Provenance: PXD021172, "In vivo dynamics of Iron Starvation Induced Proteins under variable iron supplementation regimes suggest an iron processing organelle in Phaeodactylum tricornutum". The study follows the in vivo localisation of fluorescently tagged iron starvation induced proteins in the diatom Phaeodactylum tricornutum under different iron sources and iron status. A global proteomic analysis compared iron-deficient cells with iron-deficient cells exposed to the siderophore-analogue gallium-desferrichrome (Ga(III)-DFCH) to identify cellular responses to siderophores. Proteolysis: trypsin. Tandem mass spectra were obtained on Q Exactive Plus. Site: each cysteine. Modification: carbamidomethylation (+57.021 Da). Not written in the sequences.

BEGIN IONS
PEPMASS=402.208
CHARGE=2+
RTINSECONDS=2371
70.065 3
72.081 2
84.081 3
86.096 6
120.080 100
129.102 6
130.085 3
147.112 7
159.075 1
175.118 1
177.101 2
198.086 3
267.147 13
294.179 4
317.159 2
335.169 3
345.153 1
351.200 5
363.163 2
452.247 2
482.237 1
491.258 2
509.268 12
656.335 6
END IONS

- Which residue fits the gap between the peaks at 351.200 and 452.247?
  The difference is 101.047, which corresponds to threonine (T), residue mass 101.048.

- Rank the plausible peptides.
  FFGTGFK, confident, 99%

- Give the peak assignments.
  147.112 y1 | 294.179 y2 | 351.200 y3 | 452.247 y4 | 509.268 y5 | 656.335 y6 | 129.102 y1-H2O | 130.085 y1-NH3 | 491.258 y5-H2O | 267.147 a2 | 159.075 int. GT | 363.163 int. FGTG | 84.081 Imm-K-NH3 | 120.080 Imm-F